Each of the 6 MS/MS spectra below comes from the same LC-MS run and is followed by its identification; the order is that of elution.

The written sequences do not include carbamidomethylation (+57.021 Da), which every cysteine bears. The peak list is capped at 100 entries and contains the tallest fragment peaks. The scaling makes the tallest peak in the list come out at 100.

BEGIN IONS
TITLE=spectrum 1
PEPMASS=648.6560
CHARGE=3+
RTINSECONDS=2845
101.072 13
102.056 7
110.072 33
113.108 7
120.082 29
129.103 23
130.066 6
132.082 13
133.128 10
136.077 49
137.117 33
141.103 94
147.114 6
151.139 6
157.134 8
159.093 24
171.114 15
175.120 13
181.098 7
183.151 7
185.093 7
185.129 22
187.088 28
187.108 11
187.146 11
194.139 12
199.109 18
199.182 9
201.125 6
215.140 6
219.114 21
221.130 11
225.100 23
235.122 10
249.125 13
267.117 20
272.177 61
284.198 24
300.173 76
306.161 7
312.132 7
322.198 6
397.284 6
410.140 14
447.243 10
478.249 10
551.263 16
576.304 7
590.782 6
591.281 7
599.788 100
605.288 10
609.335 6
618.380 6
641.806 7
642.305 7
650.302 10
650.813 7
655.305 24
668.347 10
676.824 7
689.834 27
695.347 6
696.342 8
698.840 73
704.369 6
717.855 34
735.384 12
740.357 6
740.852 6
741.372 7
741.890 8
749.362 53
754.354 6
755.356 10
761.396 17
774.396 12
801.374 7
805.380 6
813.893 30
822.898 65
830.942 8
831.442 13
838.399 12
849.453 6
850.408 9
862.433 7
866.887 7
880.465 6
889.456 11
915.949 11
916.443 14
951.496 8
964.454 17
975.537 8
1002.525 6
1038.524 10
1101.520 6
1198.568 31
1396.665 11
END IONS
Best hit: LWFTPTPHNDKEAMTR
Certainty: 0.99
Molecular formula: C87H130N24O25S
Species: Homo sapiens
Neutral mass: 1942.946 Da
Residues the ladder does not order: K11-E12, A13-T15
Ions assigned:
Imm-E 102.056
Imm-H 110.072
Imm-F 120.082
Imm-W 159.093
int(TP-CO) 171.114
y(1) 175.120
int(TP-H2O) 181.098
int(TP) 199.109
int(FT-CO) 221.130
int(PH) 235.122
int(FT) 249.125
a(2) 272.177
b(2) 300.173
b(3) 447.243
y(4) 478.249
y(9)(2+) 551.263
y(10)-H2O(2+) 590.782
y(10)-NH3(2+) 591.281
y(10)(2+) 599.788
b(10)(2+) 605.288
y(11)-NH3(2+) 641.806
y(11)-NH3(2+) isotope 642.305
y(11)(2+) 650.302
y(12)-H2O(2+) 689.834
y(12)(2+) 698.840
y(6) 735.384
y(13)-H2O(2+) 740.357
y(13)-NH3(2+) 740.852
y(13)(2+) 749.362
y(14)-H2O(2+) 813.893
y(14)(2+) 822.898
y(7) 850.408
y(15)(2+) 915.949
y(15)(2+) isotope 916.443
y(8) 964.454
y(9) 1101.520
y(10) 1198.568
y(12) 1396.665

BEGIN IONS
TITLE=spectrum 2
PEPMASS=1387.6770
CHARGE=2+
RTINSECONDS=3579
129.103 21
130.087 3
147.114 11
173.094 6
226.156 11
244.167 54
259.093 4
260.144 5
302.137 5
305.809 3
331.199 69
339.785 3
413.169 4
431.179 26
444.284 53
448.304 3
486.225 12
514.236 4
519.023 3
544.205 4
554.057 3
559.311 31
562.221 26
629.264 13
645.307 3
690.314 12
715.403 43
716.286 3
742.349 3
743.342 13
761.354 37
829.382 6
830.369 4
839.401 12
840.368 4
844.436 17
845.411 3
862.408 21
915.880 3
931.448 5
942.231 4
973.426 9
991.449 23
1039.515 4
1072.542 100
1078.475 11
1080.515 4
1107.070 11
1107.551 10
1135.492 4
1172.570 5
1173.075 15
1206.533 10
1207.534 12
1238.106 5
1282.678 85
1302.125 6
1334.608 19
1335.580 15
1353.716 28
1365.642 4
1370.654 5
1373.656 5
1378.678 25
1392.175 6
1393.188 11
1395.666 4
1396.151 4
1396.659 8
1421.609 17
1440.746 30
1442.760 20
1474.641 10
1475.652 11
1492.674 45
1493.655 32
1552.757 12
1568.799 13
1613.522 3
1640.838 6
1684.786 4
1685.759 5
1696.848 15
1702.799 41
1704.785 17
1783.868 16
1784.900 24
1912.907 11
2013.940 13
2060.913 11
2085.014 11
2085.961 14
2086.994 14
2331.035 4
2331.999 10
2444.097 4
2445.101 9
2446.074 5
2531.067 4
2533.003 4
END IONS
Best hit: TAEEMKATESGAQSAPLPMEGVDISPK
Certainty: 0.99
Molecular formula: C116H192N30O44S2
Species: Homo sapiens
Neutral mass: 2773.339 Da
Residues the ladder does not order: T1-A2, P16-L17, P18-M19, G21-V22
Ions assigned:
y(1)-H2O 129.103
y(1)-NH3 130.087
y(1) 147.114
b(2) 173.094
y(2)-H2O 226.156
y(2) 244.167
int(EE) 259.093
int(MK) 260.144
b(3) 302.137
y(3) 331.199
b(4)-H2O 413.169
b(4) 431.179
y(4) 444.284
int(PMEGV) 514.236
b(5)-H2O 544.205
y(5) 559.311
b(5) 562.221
int(PMEGVD) 629.264
b(6) 690.314
y(7) 715.403
b(7)-H2O 743.342
b(7) 761.354
y(8) 844.436
b(8) 862.408
b(9)-H2O 973.426
b(9) 991.449
y(10) 1072.542
b(10) 1078.475
y(22)(2+) 1107.070
b(11) 1135.492
y(23)(2+) 1172.570
b(12) 1206.533
b(12) isotope 1207.534
y(12) 1282.678
b(13) 1334.608
y(13) 1353.716
precursor-H2O(2+) 1378.678
b(14) 1421.609
y(14) 1440.746
b(15)-H2O 1474.641
b(15)-NH3 1475.652
b(15) 1492.674
y(15) 1568.799
b(17)-H2O 1684.786
b(17)-NH3 1685.759
y(17) 1696.848
b(17) 1702.799
y(18) 1783.868
y(19) 1912.907
y(21) 2085.014
b(23) 2331.035
b(24) 2444.097
b(24) isotope 2445.101

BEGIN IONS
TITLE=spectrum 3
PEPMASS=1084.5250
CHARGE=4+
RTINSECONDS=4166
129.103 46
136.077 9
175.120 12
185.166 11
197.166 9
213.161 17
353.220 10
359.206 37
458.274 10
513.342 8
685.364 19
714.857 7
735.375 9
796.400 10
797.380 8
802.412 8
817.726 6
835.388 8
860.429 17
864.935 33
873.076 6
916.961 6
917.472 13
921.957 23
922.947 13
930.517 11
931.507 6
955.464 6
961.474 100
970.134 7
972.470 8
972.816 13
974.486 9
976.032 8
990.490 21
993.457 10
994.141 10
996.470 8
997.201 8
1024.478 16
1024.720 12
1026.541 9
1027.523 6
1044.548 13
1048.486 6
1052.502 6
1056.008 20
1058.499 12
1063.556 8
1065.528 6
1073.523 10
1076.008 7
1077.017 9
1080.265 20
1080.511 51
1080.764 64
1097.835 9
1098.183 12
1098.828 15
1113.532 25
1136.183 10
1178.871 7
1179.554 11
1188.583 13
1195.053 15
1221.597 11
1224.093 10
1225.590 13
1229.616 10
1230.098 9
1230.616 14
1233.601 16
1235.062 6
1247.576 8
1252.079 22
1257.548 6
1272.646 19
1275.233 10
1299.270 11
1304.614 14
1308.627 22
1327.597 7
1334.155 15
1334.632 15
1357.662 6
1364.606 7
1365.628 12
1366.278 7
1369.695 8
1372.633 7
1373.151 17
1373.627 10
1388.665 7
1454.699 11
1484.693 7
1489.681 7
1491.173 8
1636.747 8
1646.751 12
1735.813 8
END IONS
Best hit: KILSACEKNPTDAYQLNYDMHNPFDICAASYRPIYR
Certainty: 0.99
Molecular formula: C191H288N52O58S3
Species: Homo sapiens
Neutral mass: 4334.071 Da
Residues the ladder does not order: S4-A5, C6-E7, P10-D12, P23-D25, I26-C27, A28-Y35
Ions assigned:
Imm-Y 136.077
y(1) 175.120
b(5) 513.342
y(11)(2+) 685.364
b(13)(2+) 714.857
b(14)(2+) 796.400
b(7) 802.412
b(15)(2+) 860.429
y(14)(2+) 864.935
b(16)(2+) 916.961
y(15)(2+) 921.957
b(8) 930.517
y(16)(2+) 990.490
y(24)(3+) 993.457
b(9)-H2O 1026.541
b(9)-NH3 1027.523
b(9) 1044.548
y(35)(4+) 1052.502
y(17)(2+) 1056.008
precursor-NH3(4+) 1080.265
b(27)(3+) 1080.511
y(27)(3+) 1097.835
y(18)(2+) 1113.532
y(19)(2+) 1195.053
y(20)(2+) 1252.079
y(21)(2+) 1308.627
y(33)(3+) 1327.597
b(12) 1357.662
y(11) 1369.695
y(22)(2+) 1372.633
y(24)(2+) 1489.681
b(28)-H2O(2+) 1646.751

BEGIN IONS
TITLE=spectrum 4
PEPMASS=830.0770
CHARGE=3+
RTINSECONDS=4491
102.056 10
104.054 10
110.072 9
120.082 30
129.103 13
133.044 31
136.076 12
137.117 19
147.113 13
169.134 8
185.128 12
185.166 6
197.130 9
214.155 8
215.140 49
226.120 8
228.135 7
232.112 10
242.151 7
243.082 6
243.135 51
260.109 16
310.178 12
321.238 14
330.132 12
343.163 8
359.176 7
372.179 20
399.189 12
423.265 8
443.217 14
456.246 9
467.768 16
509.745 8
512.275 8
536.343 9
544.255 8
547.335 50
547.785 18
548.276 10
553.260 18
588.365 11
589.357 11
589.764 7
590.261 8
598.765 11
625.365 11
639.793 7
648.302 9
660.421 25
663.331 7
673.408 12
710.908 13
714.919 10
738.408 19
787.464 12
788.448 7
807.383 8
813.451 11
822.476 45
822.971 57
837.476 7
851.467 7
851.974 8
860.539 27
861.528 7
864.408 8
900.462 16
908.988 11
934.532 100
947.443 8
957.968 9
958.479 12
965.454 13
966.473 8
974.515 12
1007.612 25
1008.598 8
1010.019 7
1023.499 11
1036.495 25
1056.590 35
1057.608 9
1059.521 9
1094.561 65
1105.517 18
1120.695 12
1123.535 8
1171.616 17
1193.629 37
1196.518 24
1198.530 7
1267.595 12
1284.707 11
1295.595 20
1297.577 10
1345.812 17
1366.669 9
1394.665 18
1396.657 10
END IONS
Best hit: VREMFGSGTACVVCPVSDILYK
Certainty: 0.99
Molecular formula: C108H174N28O33S3
Species: Homo sapiens
Neutral mass: 2487.209 Da
Residues the ladder does not order: V1-F5, G6-S7, S17-D18
Ions assigned:
Imm-E 102.056
Imm-M 104.054
Imm-F 120.082
y(1)-H2O 129.103
Imm-C(cam) 133.044
Imm-Y 136.076
y(1) 147.113
y(2) 310.178
int(CVV) 359.176
int(PVSD) 399.189
y(3) 423.265
y(8)(2+) 467.768
b(10)-H2O(2+) 509.745
int(PVSDI) 512.275
y(4) 536.343
y(9)(2+) 547.785
b(11)-H2O(2+) 589.764
b(11)-H2O(2+) isotope 590.261
b(11)(2+) 598.765
b(12)-NH3(2+) 639.793
b(12)(2+) 648.302
b(5) 663.331
y(6) 738.408
b(7) 807.383
y(7) 837.476
b(8) 864.408
y(8) 934.532
b(9)-H2O 947.443
b(9) 965.454
b(10) 1036.495
y(9) 1094.561
y(10) 1193.629
b(11) 1196.518
a(12) 1267.595
b(12) 1295.595
a(13) 1366.669
b(13) 1394.665

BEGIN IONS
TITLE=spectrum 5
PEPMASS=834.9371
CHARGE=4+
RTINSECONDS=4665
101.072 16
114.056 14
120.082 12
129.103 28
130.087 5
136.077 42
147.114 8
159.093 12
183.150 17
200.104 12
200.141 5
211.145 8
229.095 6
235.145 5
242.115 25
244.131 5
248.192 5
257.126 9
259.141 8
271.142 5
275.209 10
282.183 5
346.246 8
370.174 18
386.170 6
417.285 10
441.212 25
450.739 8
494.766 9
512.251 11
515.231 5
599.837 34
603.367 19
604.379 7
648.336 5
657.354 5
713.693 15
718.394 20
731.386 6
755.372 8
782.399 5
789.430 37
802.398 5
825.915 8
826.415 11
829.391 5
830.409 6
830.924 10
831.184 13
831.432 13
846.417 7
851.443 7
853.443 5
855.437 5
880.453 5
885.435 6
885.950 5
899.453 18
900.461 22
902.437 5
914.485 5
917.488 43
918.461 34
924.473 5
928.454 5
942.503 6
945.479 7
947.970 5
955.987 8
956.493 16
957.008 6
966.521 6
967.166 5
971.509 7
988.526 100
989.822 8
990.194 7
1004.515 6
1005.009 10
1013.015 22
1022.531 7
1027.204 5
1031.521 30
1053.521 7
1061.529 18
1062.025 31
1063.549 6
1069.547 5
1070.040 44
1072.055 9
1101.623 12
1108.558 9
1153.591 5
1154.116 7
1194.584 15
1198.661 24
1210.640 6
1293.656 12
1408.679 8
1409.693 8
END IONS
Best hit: [Acetyl]-AQQAADKYLYVDKNFINNPLAQADWAAKK
Certainty: 0.99
Molecular formula: C152H230N40O45
Species: Homo sapiens
Neutral mass: 3335.719 Da
Residues the ladder does not order: D6-K7, Y8-L9, K13-N14
Ions assigned:
Imm-Q 101.072
b(1) 114.056
Imm-F 120.082
y(1)-H2O 129.103
y(1)-NH3 130.087
Imm-Y 136.077
y(1) 147.114
Imm-W 159.093
int(PL-CO) 183.150
int(QA) 200.104
int(AK) 200.141
int(PL) 211.145
int(NN) 229.095
b(2) 242.115
int(DK) 244.131
int(QQ) 257.126
int(QAA) 271.142
y(2) 275.209
int(PLA) 282.183
y(3) 346.246
b(3) 370.174
int(QAAD) 386.170
y(4) 417.285
b(4) 441.212
y(8)-NH3(2+) 450.739
y(9)(2+) 494.766
b(5) 512.251
y(11)(2+) 599.837
y(5) 603.367
y(12)-NH3(2+) 648.336
b(18)(3+) 713.693
y(6) 718.394
b(7) 755.372
y(7) 789.430
b(14)(2+) 825.915
b(14)(2+) isotope 826.415
b(15)(2+) 899.453
y(8)-NH3 900.461
y(8) 917.488
y(24)(3+) 942.503
b(16)(2+) 955.987
b(16)(2+) isotope 956.493
y(9)-NH3 971.509
y(9) 988.526
b(17)(2+) 1013.015
y(18)(2+) 1022.531
b(9) 1031.521
b(18)-NH3(2+) 1061.529
b(18)-NH3(2+) isotope 1062.025
y(19)-NH3(2+) 1063.549
b(18)(2+) 1070.040
y(10) 1101.623
y(20)(2+) 1153.591
b(10) 1194.584
y(11) 1198.661
b(11) 1293.656
b(12) 1408.679
b(12) isotope 1409.693

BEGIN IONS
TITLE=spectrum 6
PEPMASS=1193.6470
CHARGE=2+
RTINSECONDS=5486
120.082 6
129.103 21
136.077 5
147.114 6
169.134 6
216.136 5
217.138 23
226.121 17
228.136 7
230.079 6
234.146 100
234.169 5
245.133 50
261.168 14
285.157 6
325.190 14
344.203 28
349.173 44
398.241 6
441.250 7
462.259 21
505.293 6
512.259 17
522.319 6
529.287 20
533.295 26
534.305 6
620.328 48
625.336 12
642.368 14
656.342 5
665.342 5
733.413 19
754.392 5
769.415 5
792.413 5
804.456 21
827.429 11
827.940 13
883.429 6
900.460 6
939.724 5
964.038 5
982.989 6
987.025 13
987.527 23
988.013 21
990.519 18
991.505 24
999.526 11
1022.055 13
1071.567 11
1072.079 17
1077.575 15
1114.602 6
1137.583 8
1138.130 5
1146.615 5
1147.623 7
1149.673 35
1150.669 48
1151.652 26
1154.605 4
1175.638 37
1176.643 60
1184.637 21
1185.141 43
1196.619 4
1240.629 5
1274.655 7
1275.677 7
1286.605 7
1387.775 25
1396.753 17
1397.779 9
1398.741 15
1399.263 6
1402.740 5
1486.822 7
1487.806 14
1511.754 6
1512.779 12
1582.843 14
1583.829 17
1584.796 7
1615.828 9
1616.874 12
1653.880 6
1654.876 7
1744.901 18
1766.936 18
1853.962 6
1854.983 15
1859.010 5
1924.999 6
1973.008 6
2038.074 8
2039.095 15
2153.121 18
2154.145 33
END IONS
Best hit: IMVANIEEVLQRGEALSALDSK
Certainty: 0.99
Molecular formula: C102H176N28O35S
Species: Homo sapiens
Neutral mass: 2385.279 Da
Residues the ladder does not order: I1-M2, A4-N5, G13-E14
Ions assigned:
y(1)-H2O 129.103
y(1) 147.114
y(2)-H2O 216.136
a(2) 217.138
int(NI) 228.136
y(2) 234.146
b(2) 245.133
int(VAN) 285.157
b(3) 344.203
y(3) 349.173
int(VANI) 398.241
y(4) 462.259
b(5)-NH3 512.259
b(5) 529.287
y(5) 533.295
y(6) 620.328
b(6)-NH3 625.336
b(6) 642.368
y(7) 733.413
b(7)-NH3 754.392
y(8) 804.456
b(15)(2+) 827.429
b(8)-NH3 883.429
b(8) 900.460
y(10) 990.519
b(9) 999.526
y(19)(2+) 1022.055
y(20)(2+) 1071.567
y(11) 1146.615
y(11) isotope 1147.623
precursor-H2O(2+) 1184.637
precursor-NH3(2+) 1185.141
y(12) 1274.655
y(13) 1387.775
b(12) 1396.753
y(14) 1486.822
b(14) 1582.843
b(15) 1653.880
b(15) isotope 1654.876
y(16) 1744.901
b(16) 1766.936
b(17) 1853.962
b(18) 1924.999
b(19) 2038.074
b(19) isotope 2039.095
b(20) 2153.121

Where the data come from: The sample under study is from Homo sapiens. Sample details: extract: whole proteome; method: triplex SILAC (light/medium/heavy), basic reversed-phase fractionation, Q Exactive; silac mix: light DMSO, medium lenalidomide 1 uM, heavy lenalidomide 10 uM; fraction: 21. The peptides result from digestion with trypsin. The technique used to fragment the peptides was HCD.